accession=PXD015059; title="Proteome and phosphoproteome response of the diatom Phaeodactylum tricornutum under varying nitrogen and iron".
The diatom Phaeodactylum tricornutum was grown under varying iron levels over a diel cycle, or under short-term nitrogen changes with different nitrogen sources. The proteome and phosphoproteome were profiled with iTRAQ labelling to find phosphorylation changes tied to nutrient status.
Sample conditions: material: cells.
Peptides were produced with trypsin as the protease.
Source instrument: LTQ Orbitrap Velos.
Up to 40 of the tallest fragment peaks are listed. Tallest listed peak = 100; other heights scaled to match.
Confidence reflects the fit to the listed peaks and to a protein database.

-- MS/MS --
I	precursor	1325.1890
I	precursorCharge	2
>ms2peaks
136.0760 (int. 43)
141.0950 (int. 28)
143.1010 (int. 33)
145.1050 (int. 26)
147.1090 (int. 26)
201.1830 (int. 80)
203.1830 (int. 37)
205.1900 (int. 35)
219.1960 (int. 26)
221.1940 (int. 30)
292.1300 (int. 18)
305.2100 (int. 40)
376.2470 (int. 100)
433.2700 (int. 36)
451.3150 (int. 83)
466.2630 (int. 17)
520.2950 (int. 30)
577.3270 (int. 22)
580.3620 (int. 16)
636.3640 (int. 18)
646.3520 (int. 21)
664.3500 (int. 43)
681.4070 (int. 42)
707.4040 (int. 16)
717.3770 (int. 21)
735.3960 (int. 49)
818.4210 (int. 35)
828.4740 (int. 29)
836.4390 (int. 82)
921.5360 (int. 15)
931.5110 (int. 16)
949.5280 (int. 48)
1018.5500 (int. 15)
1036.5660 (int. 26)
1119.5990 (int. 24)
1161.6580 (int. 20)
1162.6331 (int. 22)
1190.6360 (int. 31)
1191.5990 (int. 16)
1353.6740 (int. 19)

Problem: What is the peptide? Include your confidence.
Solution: (itraq8)-AGSGSATLSM(ox)AYAGYLFTEK(itraq8)
Assignment confidence: almost certain, 99%
Not ruled out: none found

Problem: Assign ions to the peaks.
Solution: 136.0760 [imm. Y]; 292.1300 [int YAG]; 305.2100 [cleaved tag]; 376.2470 [b1]; 433.2700 [b2]; 451.3150 [y1]; 520.2950 [b3]; 577.3270 [b4]; 580.3620 [y2]; 636.3640 [a5]; 646.3520 [b5-H2O]; 664.3500 [b5]; 681.4070 [y3]; 717.3770 [b6-H2O]; 735.3960 [b6]; 818.4210 [b7-H2O]; 828.4740 [y4]; 836.4390 [b7]; 931.5110 [b8-H2O]; 949.5280 [b8]; 1018.5500 [b9-H2O]; 1036.5660 [b9]; 1119.5990 [b10-CH4SO]; 1161.6580 [y7]; 1190.6360 [b11-CH4SO]

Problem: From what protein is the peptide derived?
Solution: malate dehydrogenase (PTTT1_LOCUS33336, A0A8J9SQU9), residues 180 to 199.

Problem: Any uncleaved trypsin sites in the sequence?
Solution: There are none.

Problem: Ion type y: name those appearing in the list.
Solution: y1, y2, y3, y4 and y7.

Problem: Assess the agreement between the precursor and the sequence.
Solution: The calculated m/z is 1325.1881, so the error is +0.6 ppm.